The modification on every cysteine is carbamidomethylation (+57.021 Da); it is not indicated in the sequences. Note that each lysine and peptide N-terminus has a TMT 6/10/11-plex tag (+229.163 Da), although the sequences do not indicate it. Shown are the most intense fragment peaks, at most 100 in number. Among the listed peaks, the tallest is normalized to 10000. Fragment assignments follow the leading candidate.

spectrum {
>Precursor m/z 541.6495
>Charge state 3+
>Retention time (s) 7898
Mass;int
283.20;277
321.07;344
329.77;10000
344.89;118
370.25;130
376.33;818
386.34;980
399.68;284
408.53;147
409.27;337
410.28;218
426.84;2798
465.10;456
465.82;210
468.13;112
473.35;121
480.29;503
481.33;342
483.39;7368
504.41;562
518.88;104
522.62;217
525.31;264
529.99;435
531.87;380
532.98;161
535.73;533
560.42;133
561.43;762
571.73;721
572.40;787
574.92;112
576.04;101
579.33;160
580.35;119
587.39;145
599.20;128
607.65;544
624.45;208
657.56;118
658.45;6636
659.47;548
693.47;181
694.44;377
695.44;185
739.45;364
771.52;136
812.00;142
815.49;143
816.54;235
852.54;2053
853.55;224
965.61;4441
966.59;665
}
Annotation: {"376.33": "y1", "504.41": "y2", "561.43": "y3", "658.45": "y4", "329.77": "y4^2", "771.52": "y5", "386.34": "y5^2", "739.45": "b5", "852.54": "b6", "426.84": "b6^2", "965.61": "b7", "483.39": "b7^2", "531.87": "b8^2", "624.45": "b10^2", "659.47": "y4 M+1", "853.55": "b6 M+1", "966.59": "b7 M+1"}
Best hit: GMASYLLPGQK
Est. probability: 0.99
Close rivals: none close
Mods: only the fixed ones | Chemical formula: C68[13C]8H125N15[15N]2O19S | Calculated mass: 1621.9267 Da | Matched intensity: 80% | Backbone bonds with an ion: 6 of 10 | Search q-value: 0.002 | Observed mass: 1621.927 Da | Order not fixed by the main ion series: G1-Y5

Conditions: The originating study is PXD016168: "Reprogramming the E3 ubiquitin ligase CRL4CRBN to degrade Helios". Organism: Homo sapiens. Sample conditions: run type: fraction series; strain: Jurkat; material: cells; health: T-cell acute lymphoblastic leukemia cell line; time: 4 hours; tmt channels: vehicle (DMSO) x3, ALV1 1 µM, ALV2 1 µM; fraction: 21. enzyme=trypsin. Run on Orbitrap Fusion Lumos, fragmented with CID. Fragment m/z values are accurate only to about 0.5.